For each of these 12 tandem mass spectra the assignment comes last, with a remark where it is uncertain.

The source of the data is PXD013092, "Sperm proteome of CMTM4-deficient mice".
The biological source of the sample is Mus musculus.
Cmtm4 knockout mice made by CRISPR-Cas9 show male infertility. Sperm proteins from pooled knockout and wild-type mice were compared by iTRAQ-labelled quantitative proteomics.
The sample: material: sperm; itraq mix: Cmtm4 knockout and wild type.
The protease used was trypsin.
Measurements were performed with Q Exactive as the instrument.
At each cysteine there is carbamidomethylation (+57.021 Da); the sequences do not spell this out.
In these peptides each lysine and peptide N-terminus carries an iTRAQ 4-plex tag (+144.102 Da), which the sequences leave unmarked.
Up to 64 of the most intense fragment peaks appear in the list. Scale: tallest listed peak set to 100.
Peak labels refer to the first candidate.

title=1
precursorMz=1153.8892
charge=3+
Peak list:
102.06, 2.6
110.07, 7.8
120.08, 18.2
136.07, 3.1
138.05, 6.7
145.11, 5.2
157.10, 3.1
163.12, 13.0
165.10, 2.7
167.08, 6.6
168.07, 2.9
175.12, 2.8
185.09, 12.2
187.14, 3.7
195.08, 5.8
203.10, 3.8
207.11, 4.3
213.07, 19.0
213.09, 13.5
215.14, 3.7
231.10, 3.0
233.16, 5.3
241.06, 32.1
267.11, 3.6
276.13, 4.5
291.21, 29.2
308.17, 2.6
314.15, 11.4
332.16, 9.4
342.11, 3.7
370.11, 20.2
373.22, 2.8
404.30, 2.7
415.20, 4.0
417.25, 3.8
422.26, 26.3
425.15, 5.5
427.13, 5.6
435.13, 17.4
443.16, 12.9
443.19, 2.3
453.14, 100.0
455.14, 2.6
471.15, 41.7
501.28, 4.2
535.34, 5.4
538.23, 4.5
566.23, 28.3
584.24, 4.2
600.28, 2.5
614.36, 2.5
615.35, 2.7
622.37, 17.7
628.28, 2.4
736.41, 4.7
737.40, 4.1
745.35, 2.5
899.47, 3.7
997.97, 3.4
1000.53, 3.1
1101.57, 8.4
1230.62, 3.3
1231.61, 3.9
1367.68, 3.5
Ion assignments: nothing assigned
Peptide: unassigned
Neutral mass: 3458.646 Da

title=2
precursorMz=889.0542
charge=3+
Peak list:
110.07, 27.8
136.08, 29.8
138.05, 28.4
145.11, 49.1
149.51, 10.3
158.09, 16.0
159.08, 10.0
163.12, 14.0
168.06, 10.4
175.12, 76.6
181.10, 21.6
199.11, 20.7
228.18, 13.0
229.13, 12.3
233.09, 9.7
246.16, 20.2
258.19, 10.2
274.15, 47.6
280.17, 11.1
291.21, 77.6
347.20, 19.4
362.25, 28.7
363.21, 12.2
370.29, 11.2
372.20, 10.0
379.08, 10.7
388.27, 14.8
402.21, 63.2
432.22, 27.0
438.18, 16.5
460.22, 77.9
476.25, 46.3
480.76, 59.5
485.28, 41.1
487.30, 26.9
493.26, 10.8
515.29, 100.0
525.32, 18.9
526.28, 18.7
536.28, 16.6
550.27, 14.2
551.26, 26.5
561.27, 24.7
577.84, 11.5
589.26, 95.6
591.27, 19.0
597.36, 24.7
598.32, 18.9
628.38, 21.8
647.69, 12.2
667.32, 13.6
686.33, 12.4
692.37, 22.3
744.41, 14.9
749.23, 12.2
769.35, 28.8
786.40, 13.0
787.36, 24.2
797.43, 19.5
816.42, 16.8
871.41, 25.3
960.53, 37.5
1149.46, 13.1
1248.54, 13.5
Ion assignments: nothing assigned
Peptide: not identified
Neutral mass: 2664.141 Da

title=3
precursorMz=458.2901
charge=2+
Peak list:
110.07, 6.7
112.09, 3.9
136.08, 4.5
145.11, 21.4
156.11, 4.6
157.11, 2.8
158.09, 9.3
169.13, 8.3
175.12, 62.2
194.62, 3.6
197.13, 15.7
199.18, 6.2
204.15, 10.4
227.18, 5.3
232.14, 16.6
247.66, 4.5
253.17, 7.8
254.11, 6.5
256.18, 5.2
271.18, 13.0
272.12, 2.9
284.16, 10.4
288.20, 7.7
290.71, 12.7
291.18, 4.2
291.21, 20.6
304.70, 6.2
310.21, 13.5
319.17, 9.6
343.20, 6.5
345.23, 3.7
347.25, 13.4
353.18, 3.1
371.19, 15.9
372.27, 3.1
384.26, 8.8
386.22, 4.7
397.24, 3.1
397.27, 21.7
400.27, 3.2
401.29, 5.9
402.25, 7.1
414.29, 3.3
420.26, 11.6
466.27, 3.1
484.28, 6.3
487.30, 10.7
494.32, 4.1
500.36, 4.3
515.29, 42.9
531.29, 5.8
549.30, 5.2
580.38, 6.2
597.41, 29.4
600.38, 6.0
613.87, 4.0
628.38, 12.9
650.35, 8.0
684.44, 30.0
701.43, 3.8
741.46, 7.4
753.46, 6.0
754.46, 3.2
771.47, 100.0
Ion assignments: 175.12 -> y1 +R, 288.20 -> y2 +I, 401.29 -> y3 +I, 500.36 -> y4 +V, 597.41 -> y5 +P, 684.44 -> y6 +S, 232.14 -> b1 +S, 319.17 -> b2 +S, 515.29 -> b4 +PV, 628.38 -> b5 +I, 741.46 -> b6 +I, 157.11 -> y1-H2O, 158.09 -> y1-NH3, 271.18 -> y2-NH3, 384.26 -> y3-NH3, 580.38 -> y5-NH3, 204.15 -> a1, 291.18 -> a2, 487.30 -> a4, 600.38 -> a5, 284.16 -> internal SPV, 310.21 -> internal PVI, 397.24 -> internal SPVI, 112.09 -> imm(R-NH3), 145.11 -> tag ion
Peptide: SSPVIIR (very likely)
Error: -1.6 ppm; Bond coverage: 6 of 6; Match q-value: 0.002; Neutral mass: 914.566 Da; Residues whose order the peaks leave open: none

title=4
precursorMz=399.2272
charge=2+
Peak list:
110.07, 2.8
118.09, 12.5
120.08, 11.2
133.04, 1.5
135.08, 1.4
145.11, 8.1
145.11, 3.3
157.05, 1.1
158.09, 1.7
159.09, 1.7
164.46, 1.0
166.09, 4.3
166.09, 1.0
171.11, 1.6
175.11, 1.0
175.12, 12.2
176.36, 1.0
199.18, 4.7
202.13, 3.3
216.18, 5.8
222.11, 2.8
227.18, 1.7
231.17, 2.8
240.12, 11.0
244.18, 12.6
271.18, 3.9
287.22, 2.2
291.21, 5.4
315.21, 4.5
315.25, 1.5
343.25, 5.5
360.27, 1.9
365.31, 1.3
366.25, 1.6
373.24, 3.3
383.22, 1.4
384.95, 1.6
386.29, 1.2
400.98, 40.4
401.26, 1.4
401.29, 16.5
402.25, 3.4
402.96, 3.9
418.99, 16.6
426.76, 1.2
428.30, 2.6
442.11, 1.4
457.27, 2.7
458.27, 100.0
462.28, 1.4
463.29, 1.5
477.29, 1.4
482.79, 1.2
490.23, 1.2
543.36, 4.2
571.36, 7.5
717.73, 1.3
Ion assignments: nothing assigned
Peptide: not identified
Neutral mass: 796.440 Da

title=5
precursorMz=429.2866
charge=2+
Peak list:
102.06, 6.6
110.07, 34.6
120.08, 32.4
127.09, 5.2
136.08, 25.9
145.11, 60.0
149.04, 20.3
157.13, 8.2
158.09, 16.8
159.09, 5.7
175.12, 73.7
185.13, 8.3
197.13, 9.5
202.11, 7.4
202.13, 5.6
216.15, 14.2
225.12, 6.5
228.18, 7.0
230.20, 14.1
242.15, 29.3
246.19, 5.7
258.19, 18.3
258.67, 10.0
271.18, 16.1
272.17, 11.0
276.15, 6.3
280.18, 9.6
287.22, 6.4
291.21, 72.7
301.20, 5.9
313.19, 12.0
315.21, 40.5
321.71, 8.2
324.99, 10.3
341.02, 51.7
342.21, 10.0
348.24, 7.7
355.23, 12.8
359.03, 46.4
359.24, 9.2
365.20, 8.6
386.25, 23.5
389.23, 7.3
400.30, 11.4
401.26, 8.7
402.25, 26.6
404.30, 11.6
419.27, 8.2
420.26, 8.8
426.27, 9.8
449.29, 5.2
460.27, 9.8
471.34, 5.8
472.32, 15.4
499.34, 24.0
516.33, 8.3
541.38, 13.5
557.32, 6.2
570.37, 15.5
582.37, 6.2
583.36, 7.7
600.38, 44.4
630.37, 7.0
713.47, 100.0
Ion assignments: 175.12 -> y1 +R, 359.24 -> y3 +AI, 472.32 -> y4 +L, 600.38 -> y6 +GA, 258.19 -> b1 +L, 315.21 -> b2 +G, 386.25 -> b3 +A, 499.34 -> b4 +L, 570.37 -> b5 +A, 158.09 -> y1-NH3, 271.18 -> y2-NH3, 342.21 -> y3-NH3, 583.36 -> y6-NH3, 230.20 -> a1, 287.22 -> a2, 471.34 -> a4, 242.15 -> internal GAL, 313.19 -> internal GALA, 145.11 -> tag ion
Peptide: LGALAIR (very likely)
Error: -3.5 ppm; Bond coverage: 6 of 6; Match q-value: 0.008; Neutral mass: 856.559 Da; Residues whose order the peaks leave open: none

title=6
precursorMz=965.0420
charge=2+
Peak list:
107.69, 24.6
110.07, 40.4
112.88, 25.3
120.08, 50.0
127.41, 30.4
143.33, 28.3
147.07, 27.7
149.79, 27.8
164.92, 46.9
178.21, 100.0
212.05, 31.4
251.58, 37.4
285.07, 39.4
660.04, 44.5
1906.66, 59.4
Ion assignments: nothing assigned
Peptide: no confident match
Neutral mass: 1928.069 Da

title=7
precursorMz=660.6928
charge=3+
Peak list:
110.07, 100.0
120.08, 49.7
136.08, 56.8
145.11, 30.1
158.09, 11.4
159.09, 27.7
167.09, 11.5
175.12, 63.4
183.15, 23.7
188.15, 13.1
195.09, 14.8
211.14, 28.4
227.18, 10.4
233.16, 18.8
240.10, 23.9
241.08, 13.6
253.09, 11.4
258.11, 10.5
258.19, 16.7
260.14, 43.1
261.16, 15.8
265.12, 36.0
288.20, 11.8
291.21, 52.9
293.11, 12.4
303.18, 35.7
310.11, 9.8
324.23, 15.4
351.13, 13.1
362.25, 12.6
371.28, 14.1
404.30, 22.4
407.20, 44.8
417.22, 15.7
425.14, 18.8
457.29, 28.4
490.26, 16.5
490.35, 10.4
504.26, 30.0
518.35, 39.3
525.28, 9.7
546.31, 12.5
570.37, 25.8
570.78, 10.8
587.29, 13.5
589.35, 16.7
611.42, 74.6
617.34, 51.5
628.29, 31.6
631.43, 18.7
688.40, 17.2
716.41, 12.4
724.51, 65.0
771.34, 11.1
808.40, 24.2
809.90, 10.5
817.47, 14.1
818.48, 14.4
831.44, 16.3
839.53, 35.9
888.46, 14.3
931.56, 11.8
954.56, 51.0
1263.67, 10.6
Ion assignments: nothing assigned
Peptide: unassigned
Neutral mass: 1979.057 Da

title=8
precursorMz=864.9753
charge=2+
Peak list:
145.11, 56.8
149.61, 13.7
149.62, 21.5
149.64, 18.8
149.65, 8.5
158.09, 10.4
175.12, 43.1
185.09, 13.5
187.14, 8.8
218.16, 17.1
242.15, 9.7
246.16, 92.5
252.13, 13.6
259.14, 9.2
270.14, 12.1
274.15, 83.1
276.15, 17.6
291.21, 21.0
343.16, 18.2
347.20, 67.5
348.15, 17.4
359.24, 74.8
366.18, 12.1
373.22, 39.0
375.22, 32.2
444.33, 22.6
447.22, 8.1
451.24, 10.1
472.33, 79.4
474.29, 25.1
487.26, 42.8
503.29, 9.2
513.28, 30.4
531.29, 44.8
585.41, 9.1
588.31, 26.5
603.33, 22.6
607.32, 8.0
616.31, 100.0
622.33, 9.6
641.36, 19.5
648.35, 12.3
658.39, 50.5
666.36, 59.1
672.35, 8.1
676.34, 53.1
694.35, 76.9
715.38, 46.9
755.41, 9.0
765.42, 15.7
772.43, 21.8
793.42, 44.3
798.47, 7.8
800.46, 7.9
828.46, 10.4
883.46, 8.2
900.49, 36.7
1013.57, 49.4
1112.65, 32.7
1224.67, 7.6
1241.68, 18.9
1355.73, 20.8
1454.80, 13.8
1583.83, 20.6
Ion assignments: nothing assigned
Peptide: unassigned
Neutral mass: 1727.936 Da

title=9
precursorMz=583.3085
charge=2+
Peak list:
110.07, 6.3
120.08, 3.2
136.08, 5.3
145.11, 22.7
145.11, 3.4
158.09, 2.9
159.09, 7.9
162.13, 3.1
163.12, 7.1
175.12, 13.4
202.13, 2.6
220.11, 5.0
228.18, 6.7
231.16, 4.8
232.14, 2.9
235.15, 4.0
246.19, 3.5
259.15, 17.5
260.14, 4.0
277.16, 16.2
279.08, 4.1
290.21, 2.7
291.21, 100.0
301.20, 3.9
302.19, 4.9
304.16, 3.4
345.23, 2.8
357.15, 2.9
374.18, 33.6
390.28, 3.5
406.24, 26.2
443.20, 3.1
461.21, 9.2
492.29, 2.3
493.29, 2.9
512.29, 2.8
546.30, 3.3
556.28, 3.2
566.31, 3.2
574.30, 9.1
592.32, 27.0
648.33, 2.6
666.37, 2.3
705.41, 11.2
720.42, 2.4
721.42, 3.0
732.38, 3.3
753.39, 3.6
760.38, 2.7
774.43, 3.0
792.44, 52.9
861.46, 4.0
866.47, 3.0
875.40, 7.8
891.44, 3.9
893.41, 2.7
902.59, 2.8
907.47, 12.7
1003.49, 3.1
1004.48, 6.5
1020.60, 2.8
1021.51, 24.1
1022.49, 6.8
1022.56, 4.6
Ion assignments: nothing assigned
Peptide: no peptide assigned
Neutral mass: 1164.602 Da

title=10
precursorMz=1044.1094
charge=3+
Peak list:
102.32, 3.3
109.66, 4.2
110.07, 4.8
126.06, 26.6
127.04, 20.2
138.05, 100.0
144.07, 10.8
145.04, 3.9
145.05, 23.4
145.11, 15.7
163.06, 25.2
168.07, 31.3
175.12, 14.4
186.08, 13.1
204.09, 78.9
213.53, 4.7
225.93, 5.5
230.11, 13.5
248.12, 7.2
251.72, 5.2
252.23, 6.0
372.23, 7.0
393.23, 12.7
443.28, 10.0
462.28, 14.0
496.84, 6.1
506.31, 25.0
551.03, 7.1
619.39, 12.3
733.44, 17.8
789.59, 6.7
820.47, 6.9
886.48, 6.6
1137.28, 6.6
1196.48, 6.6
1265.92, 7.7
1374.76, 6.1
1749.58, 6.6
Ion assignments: nothing assigned
Peptide: no reliable match
Neutral mass: 3129.306 Da

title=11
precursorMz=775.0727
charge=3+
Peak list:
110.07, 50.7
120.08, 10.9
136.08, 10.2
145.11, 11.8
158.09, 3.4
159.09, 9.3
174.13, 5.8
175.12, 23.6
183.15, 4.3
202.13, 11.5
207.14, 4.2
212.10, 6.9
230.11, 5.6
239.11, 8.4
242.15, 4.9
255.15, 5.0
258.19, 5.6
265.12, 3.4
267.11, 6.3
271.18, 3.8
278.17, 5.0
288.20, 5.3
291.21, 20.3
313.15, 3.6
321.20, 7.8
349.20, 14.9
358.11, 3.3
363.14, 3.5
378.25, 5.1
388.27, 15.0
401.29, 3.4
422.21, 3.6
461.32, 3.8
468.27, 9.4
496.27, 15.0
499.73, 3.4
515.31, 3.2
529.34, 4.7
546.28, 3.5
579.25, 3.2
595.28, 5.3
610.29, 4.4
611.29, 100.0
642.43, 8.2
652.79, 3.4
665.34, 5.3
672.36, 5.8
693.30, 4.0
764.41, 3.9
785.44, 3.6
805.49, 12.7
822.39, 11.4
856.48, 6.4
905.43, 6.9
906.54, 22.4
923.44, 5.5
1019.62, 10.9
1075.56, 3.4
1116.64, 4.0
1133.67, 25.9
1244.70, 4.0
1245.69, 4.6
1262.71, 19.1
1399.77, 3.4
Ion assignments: nothing assigned
Peptide: no confident match
Neutral mass: 2322.196 Da

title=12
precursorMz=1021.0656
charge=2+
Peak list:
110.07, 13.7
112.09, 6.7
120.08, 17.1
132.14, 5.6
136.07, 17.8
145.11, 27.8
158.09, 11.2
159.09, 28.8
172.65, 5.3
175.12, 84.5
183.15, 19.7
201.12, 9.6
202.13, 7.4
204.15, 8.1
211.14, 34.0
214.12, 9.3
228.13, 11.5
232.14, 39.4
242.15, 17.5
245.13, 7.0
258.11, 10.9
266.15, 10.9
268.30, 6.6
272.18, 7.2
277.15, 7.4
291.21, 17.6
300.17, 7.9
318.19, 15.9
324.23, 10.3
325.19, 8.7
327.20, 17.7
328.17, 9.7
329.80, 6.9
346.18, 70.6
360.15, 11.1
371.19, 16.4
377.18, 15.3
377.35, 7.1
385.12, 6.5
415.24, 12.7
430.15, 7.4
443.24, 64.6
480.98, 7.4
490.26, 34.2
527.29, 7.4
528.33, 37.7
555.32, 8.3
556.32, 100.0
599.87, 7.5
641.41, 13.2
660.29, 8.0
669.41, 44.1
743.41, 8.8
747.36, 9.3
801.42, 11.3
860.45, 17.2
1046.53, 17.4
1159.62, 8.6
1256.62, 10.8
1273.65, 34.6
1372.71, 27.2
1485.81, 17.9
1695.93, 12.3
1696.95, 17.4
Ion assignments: nothing assigned
Peptide: not identified
Neutral mass: 2040.117 Da